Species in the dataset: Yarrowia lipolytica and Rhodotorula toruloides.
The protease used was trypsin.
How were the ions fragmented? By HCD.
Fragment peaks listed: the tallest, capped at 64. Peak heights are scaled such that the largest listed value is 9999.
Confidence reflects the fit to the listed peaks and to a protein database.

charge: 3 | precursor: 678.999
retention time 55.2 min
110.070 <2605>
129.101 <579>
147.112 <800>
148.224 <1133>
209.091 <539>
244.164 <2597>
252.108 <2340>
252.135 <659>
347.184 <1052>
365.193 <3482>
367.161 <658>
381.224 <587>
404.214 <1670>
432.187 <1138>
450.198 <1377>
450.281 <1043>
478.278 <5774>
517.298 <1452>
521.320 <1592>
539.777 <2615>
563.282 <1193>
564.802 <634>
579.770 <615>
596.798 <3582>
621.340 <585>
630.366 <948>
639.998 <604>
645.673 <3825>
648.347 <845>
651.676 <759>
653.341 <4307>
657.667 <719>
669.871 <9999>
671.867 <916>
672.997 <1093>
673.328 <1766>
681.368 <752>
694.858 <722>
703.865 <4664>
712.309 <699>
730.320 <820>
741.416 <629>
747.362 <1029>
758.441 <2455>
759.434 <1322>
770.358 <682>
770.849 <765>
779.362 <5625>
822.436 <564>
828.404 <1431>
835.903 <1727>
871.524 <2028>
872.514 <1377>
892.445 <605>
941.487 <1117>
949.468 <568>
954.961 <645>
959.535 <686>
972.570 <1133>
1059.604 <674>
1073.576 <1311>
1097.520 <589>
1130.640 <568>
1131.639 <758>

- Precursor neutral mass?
  A neutral mass of 2033.975 Da follows from (m/z − 1.00728) × 3.

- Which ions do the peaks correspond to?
  y(1) 147.112; y(2) 244.164; y(3) 381.224; y(6) 681.368; y(7) 828.404; y(8) 941.487; y(9)++ 539.777; y(10)++ 596.798; y(11)++ 653.341; y(12)++ 703.865; y(13)++ 779.362; y(14)++ 835.903; y(15)++ 892.445; y(16)++ 949.468; b(2) 252.108; b(3) 365.193; b(4) 478.278; b(6) 730.320; y(1)-H2O 129.101; y(10)-CH4SO++ 564.802; y(11)-CH4SO++ 621.340; y(12)-CH4SO++ 671.867; y(12)-H2O++ 694.858; y(13)-CH4SO++ 747.362; y(13)-H2O++ 770.358; y(13)-NH3++ 770.849; b(3)-H2O 347.184; b(6)-H2O 712.309; a(4) 450.281; precursor-CH4SO+++ 657.667; precursor-H2O+++ 672.997; precursor-NH3+++ 673.328; immonium H 110.070

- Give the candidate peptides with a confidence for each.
  HNLIC[Trioxidation]TLNHIM[Oxidation]TAQHPK
Match confidence: 85%
Alternative assignments: none of these (prob. 15%)